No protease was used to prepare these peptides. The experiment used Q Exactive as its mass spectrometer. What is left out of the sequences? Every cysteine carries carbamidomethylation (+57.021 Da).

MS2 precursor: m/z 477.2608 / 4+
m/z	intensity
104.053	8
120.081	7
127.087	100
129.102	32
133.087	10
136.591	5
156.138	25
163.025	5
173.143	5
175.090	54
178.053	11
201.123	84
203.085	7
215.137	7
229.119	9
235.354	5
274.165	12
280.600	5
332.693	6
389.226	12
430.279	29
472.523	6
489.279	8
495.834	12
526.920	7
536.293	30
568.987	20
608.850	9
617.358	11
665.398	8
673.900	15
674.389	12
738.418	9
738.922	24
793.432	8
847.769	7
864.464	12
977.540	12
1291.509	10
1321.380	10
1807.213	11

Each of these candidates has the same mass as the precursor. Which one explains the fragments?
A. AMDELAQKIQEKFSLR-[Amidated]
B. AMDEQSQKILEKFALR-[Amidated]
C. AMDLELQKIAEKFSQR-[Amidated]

Answer: C, AMDLELQKIAEKFSQR-[Amidated]. The matched b and y ions number 2 for A, 1 for B and 11 for C.

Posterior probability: 99%
Ion assignments: 175.090 -> a2; 536.293 -> y4; 673.900 -> y11++; 389.226 -> y3; 864.464 -> y7; 977.540 -> y8; 617.358 -> y10++; 608.850 -> y10-NH3++; 738.418 -> y12++; 489.279 -> y8++; 104.053 -> immonium M; 793.432 -> y6; 203.085 -> b2; 120.081 -> immonium F; 332.693 -> y5++